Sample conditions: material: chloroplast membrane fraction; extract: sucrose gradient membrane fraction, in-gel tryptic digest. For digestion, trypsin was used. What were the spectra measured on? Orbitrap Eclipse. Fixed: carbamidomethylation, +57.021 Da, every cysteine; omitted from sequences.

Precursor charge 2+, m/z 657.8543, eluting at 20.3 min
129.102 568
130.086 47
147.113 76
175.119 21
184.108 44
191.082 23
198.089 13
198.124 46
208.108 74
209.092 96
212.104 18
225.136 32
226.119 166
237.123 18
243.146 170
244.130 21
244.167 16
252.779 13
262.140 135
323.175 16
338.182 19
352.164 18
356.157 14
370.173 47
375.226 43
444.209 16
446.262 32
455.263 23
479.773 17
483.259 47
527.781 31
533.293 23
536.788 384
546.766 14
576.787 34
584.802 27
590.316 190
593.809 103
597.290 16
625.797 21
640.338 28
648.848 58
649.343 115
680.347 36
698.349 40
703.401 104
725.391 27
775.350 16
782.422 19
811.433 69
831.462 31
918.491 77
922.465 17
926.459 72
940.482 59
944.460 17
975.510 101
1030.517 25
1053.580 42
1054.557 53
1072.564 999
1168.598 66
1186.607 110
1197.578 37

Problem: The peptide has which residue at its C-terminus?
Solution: Lysine (K).

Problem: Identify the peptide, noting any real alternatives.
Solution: KNPGSQIGSAIDK
How sure: 99%

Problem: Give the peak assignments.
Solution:
147.113: y1
262.140: y2
375.226: y3
446.262: y4
533.293: y5
590.316: y6
703.401: y7
831.462: y8
918.491: y9
975.510: y10
1072.564: y11
536.788: y11++
1186.607: y12
593.809: y12++
243.146: b2
725.391: b7
782.422: b8
940.482: b10
1053.580: b11
1168.598: b12
584.802: b12++
129.102: y1-H2O
130.086: y1-NH3
244.130: y2-H2O
1054.557: y11-H2O
527.781: y11-H2O++
225.136: b2-H2O
226.119: b2-NH3
323.175: b3-NH3
648.848: parent-H2O++
649.343: parent-NH3++
184.108: NP-CO internal
212.104: NP internal
356.157: NPGS internal
370.173: PGSQ internal
483.259: PGSQI internal

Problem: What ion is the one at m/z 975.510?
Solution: The signal at m/z 975.510 is annotated y10: the last 10 residues (GSQIGSAIDK), charge 1+.

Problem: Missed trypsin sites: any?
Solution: 1 left uncut: after K1.

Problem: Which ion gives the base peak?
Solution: m/z 1072.564 represents y11, namely the last 11 residues (PGSQIGSAIDK), charge 1+.